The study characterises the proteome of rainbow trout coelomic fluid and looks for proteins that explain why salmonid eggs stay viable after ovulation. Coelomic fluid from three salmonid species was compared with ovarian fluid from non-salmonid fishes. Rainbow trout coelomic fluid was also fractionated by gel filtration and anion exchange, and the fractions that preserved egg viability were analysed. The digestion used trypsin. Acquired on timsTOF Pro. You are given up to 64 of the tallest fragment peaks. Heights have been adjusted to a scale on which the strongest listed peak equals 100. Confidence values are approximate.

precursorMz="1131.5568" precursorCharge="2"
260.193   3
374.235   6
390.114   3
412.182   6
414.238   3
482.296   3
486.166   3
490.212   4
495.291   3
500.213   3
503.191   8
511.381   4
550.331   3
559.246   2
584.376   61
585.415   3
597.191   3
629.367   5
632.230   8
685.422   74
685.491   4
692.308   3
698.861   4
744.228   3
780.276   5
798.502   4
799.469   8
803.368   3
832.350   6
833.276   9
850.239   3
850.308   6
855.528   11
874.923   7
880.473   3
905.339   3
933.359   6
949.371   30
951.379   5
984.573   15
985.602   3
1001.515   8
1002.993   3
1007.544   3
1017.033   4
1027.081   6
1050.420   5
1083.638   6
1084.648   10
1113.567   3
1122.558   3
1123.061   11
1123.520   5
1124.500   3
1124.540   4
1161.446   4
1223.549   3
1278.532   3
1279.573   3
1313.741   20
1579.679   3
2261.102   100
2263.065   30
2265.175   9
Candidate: DNC[Carbamidomethyl]IEM[Oxidation]AVTEVEGITPLNLK
Match confidence: 99%
Mods: carbamidomethylation on C3 and oxidation on M6
Error: +3.1 ppm
Intensity explained: 49%
Bonds covered: 15 of 19
Precursor neutral mass: 2261.099 Da
Explained peaks:
260.19  y2
374.24  y3
584.38  y5
685.42  y6
798.50  y7
855.53  y8
984.57  y9
1083.64  y10
1313.74  y12
880.47  y16²⁺
1017.03  y18²⁺
390.11  b3
503.19  b4
632.23  b5
850.31  b7
949.37  b8
1050.42  b9
1278.53  b11
486.17  b4-NH3
833.28  b7-NH3
1161.45  b10-H2O
1122.56  precursor-H2O²⁺